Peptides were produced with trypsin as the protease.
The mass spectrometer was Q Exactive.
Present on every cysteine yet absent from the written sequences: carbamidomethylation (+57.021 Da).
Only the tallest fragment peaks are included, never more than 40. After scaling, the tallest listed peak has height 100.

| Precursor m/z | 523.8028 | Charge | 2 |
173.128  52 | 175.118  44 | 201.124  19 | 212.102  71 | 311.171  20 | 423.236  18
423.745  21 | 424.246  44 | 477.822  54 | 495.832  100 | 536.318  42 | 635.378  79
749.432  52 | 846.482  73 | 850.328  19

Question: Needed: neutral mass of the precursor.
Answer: It is 1045.591 Da, since (m/z − 1.00728) × 2 gives that value.

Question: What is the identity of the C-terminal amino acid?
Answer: Arginine [R].

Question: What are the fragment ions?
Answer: 175.118 y1, 423.236 y3, 536.318 y4, 635.378 y5, 749.432 y6, 846.482 y7, 423.745 y7^2+, 201.124 b2, 173.128 a2, 212.102 internal-PN, 311.171 internal-PNV

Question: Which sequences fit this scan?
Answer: VTPNVIFTR (confidence 99%)

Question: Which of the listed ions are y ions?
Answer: y1, y3, y4, y5, y6 and y7.

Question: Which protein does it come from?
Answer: Thioesterase domain-containing protein (PA1593, Q9I3C8), residues 109 to 117.

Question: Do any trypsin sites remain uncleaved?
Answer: Missed cleavages: none.

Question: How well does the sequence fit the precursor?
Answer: Against the calculated m/z of 523.8033, the error is -0.9 ppm.